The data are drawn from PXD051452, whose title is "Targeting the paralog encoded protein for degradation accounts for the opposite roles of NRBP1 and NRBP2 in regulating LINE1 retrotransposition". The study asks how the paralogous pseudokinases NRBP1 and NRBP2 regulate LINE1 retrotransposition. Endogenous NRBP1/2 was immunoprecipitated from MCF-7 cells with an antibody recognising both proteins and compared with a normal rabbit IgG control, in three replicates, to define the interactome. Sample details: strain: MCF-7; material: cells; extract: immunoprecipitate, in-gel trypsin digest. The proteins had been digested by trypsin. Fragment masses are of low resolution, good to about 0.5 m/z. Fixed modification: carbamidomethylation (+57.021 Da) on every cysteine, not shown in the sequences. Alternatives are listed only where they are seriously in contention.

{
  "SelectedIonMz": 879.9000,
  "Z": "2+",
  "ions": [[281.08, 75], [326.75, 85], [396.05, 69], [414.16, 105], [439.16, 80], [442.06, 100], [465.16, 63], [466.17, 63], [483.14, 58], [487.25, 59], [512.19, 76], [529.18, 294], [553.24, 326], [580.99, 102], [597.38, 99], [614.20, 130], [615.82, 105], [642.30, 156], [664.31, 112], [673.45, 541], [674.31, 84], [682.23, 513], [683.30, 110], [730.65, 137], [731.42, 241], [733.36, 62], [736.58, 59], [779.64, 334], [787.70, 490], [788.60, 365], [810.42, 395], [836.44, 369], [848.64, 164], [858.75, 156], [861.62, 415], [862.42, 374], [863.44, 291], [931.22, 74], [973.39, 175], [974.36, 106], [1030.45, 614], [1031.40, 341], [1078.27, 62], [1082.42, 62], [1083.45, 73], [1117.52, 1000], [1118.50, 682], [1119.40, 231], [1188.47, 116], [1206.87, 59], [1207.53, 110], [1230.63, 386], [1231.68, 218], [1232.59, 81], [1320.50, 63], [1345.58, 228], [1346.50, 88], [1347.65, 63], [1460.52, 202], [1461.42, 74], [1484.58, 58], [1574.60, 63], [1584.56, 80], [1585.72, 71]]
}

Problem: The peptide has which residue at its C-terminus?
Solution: It is arginine (R).

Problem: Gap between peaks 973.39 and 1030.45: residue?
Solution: They sit 57.06 apart, and that matches glycine (G) (residue mass 57.02).

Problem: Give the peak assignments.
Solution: y3 +YTR 439.16, y4 +N 553.24, y5 +E 682.23, y6 +K 810.42, y7 +Y 973.39, y7²⁺ 487.25, y8 +G 1030.45, y9 +S 1117.52, y10 +I 1230.63, y10²⁺ 615.82, y11 +D 1345.58, y11²⁺ 673.45, y12 +D 1460.52, y13 +N 1574.60, y13²⁺ 787.70, y14²⁺ +P 836.44, b4 414.16, b5 +D 529.18, b6 +I 642.30, b12 1320.50, b14 +YT 1584.56, b3-H2O 281.08, b4-H2O 396.05, b5-NH3 512.19, b9-H2O 931.22, b11-H2O 1188.47, a6 614.20, y5-H2O or y11-H2O²⁺ 664.31, y5+i 683.30, y7+i 974.36, y8+i 1031.40, y9+i 1118.50, y10+i 1231.68, y11+i 1346.50, y12+i 1461.42, b14+i 1585.72

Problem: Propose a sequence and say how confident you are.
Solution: SPNDDISGYKENYTR
ID confidence: 0.99

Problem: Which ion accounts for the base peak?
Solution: At m/z 1117.52: y9, corresponding to the last 9 residues (SGYKENYTR), charge 1+.